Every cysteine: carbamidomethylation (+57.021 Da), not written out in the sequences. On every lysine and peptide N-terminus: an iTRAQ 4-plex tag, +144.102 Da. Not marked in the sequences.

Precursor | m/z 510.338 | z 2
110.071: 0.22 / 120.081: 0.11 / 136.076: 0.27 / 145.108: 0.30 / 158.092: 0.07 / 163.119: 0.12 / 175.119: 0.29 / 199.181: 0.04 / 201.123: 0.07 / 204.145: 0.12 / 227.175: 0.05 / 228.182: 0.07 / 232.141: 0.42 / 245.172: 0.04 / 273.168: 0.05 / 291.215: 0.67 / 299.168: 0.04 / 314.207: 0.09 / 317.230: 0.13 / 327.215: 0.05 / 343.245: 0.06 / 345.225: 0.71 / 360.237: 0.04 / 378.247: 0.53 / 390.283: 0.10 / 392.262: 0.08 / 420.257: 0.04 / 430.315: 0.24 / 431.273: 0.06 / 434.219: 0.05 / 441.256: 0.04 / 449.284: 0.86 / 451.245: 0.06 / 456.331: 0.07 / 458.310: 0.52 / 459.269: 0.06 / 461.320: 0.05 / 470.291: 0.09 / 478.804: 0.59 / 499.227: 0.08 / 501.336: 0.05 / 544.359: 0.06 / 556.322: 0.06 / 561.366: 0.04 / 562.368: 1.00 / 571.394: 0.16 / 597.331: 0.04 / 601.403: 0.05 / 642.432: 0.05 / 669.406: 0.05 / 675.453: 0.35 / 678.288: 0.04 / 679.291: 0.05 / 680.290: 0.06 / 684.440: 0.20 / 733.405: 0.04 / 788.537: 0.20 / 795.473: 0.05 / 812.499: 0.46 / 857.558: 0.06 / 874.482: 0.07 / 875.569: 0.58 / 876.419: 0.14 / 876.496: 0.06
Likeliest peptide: SLILASK 0.95
PTMs: only the fixed ones
Monoisotopic mass: 1018.6630 Da
Intensity explained: 58%
Bond coverage: 6 of 6
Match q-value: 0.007
Species: Mus musculus
Precursor neutral mass: 1018.661 Da
Ions assigned: {"145.108": "whole tag", "199.181": "internal-LI-CO", "204.145": "a(1)", "227.175": "internal-LI", "232.141": "b(1)", "291.215": "y(1)", "317.230": "a(2)", "327.215": "b(2)-H2O", "345.225": "b(2)", "360.237": "y(2)-H2O", "378.247": "y(2)", "430.315": "a(3)", "431.273": "y(3)-H2O", "449.284": "y(3)", "458.310": "b(3)", "501.336": "p-H2O 2+", "544.359": "y(4)-H2O", "562.368": "y(4)", "571.394": "b(4)", "642.432": "b(5)", "675.453": "y(5)", "788.537": "y(6)"}

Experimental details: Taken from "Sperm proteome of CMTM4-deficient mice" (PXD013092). The biological material was derived from Mus musculus. Experimental condition: material: sperm; itraq mix: Cmtm4 knockout and wild type. Cleaved with trypsin. Instrument for these spectra: Q Exactive.